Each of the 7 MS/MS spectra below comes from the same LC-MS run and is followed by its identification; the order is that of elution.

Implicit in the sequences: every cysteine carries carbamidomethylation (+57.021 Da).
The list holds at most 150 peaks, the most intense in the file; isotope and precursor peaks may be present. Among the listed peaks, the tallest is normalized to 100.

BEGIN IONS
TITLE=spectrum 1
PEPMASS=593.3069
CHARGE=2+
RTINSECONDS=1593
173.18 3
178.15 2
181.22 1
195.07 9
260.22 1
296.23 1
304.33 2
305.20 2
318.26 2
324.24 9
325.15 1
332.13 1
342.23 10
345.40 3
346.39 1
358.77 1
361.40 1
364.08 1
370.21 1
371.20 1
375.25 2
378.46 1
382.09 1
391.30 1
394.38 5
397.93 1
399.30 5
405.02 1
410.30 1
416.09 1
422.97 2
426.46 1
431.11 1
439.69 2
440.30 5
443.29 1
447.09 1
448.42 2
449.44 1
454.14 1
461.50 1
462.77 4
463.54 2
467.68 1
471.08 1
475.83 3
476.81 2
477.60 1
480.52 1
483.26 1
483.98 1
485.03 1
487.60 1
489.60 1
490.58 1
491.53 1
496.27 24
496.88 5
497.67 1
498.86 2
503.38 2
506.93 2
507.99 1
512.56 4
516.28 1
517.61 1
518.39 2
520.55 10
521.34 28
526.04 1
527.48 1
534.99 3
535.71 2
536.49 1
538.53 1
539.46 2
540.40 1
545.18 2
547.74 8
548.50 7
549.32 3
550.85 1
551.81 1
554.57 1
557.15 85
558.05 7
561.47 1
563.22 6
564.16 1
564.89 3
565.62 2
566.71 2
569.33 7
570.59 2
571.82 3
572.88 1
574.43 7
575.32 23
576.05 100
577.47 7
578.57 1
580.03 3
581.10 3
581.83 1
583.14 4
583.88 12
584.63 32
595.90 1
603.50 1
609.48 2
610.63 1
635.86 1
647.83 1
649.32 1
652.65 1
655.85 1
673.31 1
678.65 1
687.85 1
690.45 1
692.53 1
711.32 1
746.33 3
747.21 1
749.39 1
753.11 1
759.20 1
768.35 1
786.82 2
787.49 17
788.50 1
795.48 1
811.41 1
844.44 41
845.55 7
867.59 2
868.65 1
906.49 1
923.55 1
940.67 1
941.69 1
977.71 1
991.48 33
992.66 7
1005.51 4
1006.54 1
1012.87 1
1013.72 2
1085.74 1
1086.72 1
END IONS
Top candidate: GHFGPIHCVR[Label:13C(6)]
How sure: almost certain, 99%
Other contenders: n/a
Modifications: a heavy SILAC label on R10 | Formula: C46[13C]6H78N18O12S | Error: +2.0 ppm | Share of listed intensity explained: 33% | Bonds covered: 8 of 9 | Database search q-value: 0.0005 | Protein's organism: Mus musculus | Neutral mass: 1184.599 Da
Annotation: 440.30 -> y3, 577.47 -> y4, 787.49 -> y6, 394.38 -> y6^2, 844.44 -> y7, 991.48 -> y8, 564.89 -> y9^2, 195.07 -> b2, 342.23 -> b3, 399.30 -> b4, 496.27 -> b5, 746.33 -> b7, 1005.51 -> b9, 324.24 -> b3-H2O, 584.63 -> p-H2O^2, 578.57 -> y4 M+1, 747.21 -> b7 M+1, 788.50 -> y6 M+1, 845.55 -> y7 M+1, 992.66 -> y8 M+1, 1006.54 -> b9 M+1

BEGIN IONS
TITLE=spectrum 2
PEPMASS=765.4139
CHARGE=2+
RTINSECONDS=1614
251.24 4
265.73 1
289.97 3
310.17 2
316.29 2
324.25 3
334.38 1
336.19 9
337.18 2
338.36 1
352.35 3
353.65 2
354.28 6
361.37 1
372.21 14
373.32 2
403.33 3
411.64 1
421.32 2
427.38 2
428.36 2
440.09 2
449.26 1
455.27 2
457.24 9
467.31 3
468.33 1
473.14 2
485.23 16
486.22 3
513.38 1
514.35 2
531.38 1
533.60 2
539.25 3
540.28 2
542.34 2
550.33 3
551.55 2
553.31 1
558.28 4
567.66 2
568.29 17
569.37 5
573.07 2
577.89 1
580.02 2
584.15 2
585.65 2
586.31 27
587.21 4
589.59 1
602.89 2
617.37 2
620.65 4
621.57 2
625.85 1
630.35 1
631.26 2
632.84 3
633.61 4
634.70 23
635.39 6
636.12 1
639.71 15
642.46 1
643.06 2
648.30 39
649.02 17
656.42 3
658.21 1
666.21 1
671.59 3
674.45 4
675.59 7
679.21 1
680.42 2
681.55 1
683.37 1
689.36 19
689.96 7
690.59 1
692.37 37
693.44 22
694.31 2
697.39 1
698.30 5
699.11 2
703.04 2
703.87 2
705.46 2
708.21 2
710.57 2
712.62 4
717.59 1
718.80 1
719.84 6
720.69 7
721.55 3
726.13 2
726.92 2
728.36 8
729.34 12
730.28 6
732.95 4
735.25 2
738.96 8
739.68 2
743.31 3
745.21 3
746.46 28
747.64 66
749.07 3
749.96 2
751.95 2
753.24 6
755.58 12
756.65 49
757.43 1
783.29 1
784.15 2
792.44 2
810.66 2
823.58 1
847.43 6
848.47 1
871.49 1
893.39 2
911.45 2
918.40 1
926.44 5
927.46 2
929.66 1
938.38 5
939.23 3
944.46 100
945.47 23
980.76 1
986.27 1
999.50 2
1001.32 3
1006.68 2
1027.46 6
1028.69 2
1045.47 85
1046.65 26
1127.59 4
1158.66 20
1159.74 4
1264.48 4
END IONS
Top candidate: FSHITPSTQQHLK[Label:13C(6)]
How sure: almost certain, 99%
Other contenders: n/a
Modifications: a heavy SILAC label on K13 | Formula: C62[13C]6H106N20O20 | Error: +2.5 ppm | Share of listed intensity explained: 52% | Bonds covered: 9 of 12 | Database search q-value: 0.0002 | Protein's organism: Mus musculus | Neutral mass: 1528.813 Da
Annotation: 403.33 -> y3, 847.43 -> y7, 944.46 -> y8, 1045.47 -> y9, 1158.66 -> y10, 648.30 -> y11^2, 692.37 -> y12^2, 372.21 -> b3, 485.23 -> b4, 586.31 -> b5, 999.50 -> b9, 1127.59 -> b10, 689.36 -> b12^2, 926.44 -> y8-H2O, 1027.46 -> y9-H2O, 467.31 -> b4-H2O, 568.29 -> b5-H2O, 457.24 -> a4, 558.28 -> a5, 756.65 -> p-H2O^2, 373.32 -> b3 M+1, 468.33 -> b4-H2O M+1, 486.22 -> b4 M+1, 569.37 -> b5-H2O M+1, 587.21 -> b5 M+1, 848.47 -> y7 M+1, 945.47 -> y8 M+1, 1046.65 -> y9 M+1, 1159.74 -> y10 M+1

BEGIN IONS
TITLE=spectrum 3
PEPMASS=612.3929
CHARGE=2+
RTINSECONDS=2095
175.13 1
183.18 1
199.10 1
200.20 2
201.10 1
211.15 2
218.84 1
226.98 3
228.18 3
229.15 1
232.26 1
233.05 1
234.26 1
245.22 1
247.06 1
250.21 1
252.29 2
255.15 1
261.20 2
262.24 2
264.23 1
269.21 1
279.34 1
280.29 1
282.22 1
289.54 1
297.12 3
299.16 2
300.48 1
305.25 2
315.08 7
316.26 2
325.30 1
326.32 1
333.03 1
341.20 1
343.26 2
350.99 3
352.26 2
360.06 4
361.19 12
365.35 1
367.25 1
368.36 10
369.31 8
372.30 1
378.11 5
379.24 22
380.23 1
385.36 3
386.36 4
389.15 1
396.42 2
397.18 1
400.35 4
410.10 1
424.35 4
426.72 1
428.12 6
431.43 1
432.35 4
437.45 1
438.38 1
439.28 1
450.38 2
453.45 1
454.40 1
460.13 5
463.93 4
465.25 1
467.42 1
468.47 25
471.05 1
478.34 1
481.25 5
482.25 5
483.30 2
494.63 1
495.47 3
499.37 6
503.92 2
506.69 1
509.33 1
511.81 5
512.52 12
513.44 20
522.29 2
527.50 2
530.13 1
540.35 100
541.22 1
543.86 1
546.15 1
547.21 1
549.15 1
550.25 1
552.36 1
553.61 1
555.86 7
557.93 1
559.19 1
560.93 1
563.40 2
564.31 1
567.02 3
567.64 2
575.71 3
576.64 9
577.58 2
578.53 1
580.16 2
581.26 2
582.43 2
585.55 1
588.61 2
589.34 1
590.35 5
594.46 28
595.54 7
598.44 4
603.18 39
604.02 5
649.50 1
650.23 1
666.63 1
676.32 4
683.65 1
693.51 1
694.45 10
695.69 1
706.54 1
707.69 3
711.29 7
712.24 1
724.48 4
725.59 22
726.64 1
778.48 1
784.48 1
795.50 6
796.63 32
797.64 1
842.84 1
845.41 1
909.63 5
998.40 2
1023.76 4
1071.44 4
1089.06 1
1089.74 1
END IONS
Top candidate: LSNLALVK[Label:13C(6)]PEK[Label:13C(6)]
How sure: almost certain, 99%
Other contenders: n/a
Modifications: a heavy SILAC label on K8 and a heavy SILAC label on K11 | Formula: C43[13C]12H98N14O16 | Error: +2.0 ppm | Share of listed intensity explained: 39% | Bonds covered: 6 of 10 | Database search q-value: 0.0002 | Protein's organism: Mus musculus | Neutral mass: 1222.771 Da
Annotation: 379.24 -> y3, 513.44 -> y4, 725.59 -> y6, 796.63 -> y7, 909.63 -> y8, 1023.76 -> y9, 512.52 -> y9^2, 315.08 -> b3, 499.37 -> b5, 361.19 -> y3-H2O, 297.12 -> b3-H2O, 481.25 -> b5-H2O, 482.25 -> b5-NH3, 694.45 -> b7-NH3, 400.35 -> a4, 594.46 -> b6-H2O or y5-H2O, 603.18 -> p-H2O^2, 380.23 -> y3 M+1, 483.30 -> b5-NH3 M+1, 726.64 -> y6 M+1, 797.64 -> y7 M+1

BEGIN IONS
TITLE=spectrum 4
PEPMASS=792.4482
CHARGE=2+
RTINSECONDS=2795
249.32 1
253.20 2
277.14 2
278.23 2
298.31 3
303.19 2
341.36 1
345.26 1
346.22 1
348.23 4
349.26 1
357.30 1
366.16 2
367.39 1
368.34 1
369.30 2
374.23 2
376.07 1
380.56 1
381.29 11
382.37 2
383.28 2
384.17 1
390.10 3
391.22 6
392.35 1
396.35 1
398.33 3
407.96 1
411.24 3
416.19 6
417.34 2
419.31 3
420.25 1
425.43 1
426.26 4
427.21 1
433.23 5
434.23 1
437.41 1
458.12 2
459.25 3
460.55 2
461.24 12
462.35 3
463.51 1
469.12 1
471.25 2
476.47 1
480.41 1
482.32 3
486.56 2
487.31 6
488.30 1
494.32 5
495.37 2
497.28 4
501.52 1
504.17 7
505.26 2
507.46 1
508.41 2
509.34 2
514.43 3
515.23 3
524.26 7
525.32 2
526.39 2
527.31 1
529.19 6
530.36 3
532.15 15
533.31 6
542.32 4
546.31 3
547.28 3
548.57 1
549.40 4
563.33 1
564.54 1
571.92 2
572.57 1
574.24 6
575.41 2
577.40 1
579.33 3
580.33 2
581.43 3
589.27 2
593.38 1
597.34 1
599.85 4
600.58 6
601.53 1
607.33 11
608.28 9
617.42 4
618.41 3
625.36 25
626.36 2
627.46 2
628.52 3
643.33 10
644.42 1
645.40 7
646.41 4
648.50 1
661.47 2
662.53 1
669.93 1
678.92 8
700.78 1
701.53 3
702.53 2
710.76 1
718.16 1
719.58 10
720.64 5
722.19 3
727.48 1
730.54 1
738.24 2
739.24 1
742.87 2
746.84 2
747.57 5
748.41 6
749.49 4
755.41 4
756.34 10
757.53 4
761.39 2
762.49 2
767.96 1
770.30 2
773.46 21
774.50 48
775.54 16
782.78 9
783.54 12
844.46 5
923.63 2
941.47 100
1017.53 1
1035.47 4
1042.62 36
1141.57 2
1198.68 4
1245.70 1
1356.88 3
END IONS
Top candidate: VQGTGVTPPPTPLGTR[Label:13C(6)]
How sure: almost certain, 99%
Other contenders: n/a
Modifications: a heavy SILAC label on R16 | Formula: C63[13C]6H116N20O22 | Error: +2.8 ppm | Share of listed intensity explained: 36% | Bonds covered: 7 of 15 | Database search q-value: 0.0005 | Protein's organism: Mus musculus | Neutral mass: 1582.882 Da
Annotation: 549.40 -> y5, 747.57 -> y7, 844.46 -> y8, 941.47 -> y9, 1042.62 -> y10, 1198.68 -> y12, 1356.88 -> y14, 542.32 -> b6, 643.33 -> b7, 1035.47 -> b11, 532.15 -> y5-NH3, 426.26 -> b5-NH3, 524.26 -> b6-H2O, 625.36 -> b7-H2O, 514.43 -> a6, 783.54 -> p-H2O^2, 427.21 -> b5-NH3 M+1, 533.31 -> y5-NH3 M+1, 644.42 -> b7 M+1

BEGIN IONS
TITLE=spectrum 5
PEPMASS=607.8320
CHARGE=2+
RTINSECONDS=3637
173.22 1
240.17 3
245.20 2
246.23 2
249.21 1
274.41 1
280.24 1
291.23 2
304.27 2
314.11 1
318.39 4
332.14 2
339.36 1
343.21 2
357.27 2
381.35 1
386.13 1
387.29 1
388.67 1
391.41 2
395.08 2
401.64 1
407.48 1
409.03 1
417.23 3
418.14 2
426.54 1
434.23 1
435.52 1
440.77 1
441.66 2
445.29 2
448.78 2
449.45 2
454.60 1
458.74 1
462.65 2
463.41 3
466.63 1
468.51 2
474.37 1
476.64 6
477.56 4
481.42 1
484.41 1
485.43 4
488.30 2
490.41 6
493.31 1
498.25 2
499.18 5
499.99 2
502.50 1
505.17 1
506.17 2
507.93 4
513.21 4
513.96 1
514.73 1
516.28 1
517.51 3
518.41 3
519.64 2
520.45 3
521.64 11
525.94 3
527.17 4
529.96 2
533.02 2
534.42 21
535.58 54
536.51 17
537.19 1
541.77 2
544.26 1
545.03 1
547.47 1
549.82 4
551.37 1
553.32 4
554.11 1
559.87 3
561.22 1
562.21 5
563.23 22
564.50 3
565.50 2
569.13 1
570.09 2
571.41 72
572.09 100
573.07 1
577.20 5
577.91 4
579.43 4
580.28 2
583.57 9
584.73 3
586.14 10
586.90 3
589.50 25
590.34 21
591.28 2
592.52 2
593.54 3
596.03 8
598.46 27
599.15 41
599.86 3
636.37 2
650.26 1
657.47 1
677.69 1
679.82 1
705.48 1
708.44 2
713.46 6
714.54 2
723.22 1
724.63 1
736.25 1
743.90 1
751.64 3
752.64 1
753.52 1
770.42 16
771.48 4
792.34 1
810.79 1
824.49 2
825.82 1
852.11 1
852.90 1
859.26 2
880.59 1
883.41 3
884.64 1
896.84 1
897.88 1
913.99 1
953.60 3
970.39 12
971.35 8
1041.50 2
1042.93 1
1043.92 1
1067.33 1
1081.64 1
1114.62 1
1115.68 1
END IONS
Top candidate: FPSLGPYNVSK[Label:13C(6)]
How sure: highly likely, 95%
Other contenders: n/a
Modifications: a heavy SILAC label on K11 | Formula: C51[13C]6H85N13O16 | Error: +4.6 ppm | Share of listed intensity explained: 11% | Bonds covered: 6 of 10 | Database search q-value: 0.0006 | Protein's organism: Mus musculus | Neutral mass: 1213.649 Da
Annotation: 240.17 -> y2, 713.46 -> y6, 770.42 -> y7, 883.41 -> y8, 970.39 -> y9, 534.42 -> y10^2, 417.23 -> a4, 714.54 -> y6 M+1, 771.48 -> y7 M+1, 971.35 -> y9 M+1

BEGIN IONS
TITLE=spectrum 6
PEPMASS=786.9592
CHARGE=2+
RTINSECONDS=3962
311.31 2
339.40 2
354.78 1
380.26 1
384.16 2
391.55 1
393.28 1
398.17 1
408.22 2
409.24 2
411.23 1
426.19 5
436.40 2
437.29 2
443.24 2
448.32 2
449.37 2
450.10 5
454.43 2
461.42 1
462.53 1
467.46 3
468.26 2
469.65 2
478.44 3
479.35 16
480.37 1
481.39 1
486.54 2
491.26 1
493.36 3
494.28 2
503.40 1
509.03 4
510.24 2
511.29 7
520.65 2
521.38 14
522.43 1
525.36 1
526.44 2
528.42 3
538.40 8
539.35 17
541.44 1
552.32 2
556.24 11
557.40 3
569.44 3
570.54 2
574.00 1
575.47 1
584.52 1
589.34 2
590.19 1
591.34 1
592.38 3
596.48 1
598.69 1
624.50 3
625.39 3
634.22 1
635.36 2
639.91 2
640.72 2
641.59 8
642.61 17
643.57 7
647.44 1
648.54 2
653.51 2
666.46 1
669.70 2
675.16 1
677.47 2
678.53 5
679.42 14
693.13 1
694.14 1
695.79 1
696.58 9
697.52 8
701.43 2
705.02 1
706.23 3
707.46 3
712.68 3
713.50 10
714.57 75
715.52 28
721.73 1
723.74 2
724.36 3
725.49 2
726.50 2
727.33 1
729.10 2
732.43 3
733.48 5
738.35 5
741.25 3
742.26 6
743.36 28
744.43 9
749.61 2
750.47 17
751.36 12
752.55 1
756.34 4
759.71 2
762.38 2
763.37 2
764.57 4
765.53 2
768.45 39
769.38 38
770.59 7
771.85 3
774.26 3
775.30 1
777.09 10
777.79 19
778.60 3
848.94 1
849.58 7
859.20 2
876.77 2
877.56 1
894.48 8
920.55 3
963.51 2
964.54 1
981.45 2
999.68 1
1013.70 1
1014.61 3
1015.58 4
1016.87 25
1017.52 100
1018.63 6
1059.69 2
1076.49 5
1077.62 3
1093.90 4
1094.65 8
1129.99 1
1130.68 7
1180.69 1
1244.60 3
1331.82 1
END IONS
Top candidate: LGASNLPAGISLPASAK[Label:13C(6)]
How sure: almost certain, 99%
Other contenders: n/a
Modifications: a heavy SILAC label on K17 | Formula: C63[13C]6H119N19O22 | Error: +3.8 ppm | Share of listed intensity explained: 29% | Bonds covered: 7 of 16 | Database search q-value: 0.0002 | Protein's organism: Mus musculus | Neutral mass: 1571.904 Da
Annotation: 479.35 -> y5, 592.38 -> y6, 679.42 -> y7, 849.58 -> y9, 920.55 -> y10, 1017.52 -> y11, 1130.68 -> y12, 443.24 -> b5, 556.24 -> b6, 724.36 -> b8, 894.48 -> b10, 981.45 -> b11, 1094.65 -> b12, 426.19 -> b5-NH3, 538.40 -> b6-H2O, 539.35 -> b6-NH3, 777.79 -> p-H2O^2, 480.37 -> y5 M+1, 557.40 -> b6 M+1, 1018.63 -> y11 M+1

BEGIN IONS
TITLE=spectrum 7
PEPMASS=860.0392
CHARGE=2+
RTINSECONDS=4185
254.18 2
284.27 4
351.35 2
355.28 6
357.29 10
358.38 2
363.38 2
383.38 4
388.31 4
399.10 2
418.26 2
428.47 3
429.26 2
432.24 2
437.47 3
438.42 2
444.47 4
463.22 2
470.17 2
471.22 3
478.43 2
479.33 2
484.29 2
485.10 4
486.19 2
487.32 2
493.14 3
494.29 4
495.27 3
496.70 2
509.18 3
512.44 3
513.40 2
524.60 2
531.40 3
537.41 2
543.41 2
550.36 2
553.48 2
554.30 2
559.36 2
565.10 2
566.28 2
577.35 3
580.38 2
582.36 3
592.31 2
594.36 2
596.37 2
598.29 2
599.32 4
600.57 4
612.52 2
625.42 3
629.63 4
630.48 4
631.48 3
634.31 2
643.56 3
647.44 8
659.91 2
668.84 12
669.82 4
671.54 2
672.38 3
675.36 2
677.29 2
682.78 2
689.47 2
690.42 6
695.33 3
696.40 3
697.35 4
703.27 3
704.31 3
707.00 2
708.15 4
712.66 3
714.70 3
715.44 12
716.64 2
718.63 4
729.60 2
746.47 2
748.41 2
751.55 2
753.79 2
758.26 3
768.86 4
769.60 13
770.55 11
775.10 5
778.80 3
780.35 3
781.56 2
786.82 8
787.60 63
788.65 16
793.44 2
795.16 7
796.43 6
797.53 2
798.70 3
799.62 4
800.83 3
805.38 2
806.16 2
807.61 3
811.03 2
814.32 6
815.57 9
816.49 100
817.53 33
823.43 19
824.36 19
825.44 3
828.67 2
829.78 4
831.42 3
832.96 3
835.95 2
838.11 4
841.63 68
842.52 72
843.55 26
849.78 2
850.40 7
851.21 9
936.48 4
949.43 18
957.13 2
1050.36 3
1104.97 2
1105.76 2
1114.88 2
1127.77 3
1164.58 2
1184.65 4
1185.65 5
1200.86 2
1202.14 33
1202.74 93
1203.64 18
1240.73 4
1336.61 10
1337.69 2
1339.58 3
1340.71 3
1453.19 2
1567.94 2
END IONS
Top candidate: VAIVK[Label:13C(6)]PGVPMEIVLNK[Label:13C(6)]
How sure: almost certain, 99%
Other contenders: n/a
Modifications: a heavy SILAC label on K5 and a heavy SILAC label on K16 | Formula: C67[13C]12H139N19O20S | Error: +4.2 ppm | Share of listed intensity explained: 19% | Bonds covered: 7 of 15 | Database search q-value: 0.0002 | Protein's organism: Mus musculus | Neutral mass: 1718.064 Da
Annotation: 949.43 -> y8, 1202.74 -> y11, 1336.61 -> y12, 668.84 -> y12^2, 284.27 -> b3, 671.54 -> b7, 1127.77 -> b11, 1240.73 -> b12, 1184.65 -> y11-H2O, 1185.65 -> y11-NH3, 596.37 -> b6-H2O, 355.28 -> a4, 851.21 -> p-H2O^2, 1203.64 -> y11 M+1, 1337.69 -> y12 M+1

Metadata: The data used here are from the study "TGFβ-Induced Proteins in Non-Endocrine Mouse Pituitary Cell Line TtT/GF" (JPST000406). The origin of the sample is Mus musculus. Conditions of this sample: strain: TtT/GF; material: cultured cells; silac mix: vehicle (light) and SB431542 TGFβ receptor I inhibitor (heavy); fraction: fraction 22. The proteins had been digested by trypsin. These spectra were measured on LTQ Orbitrap. MS2 resolution: low (0.5 m/z tolerance).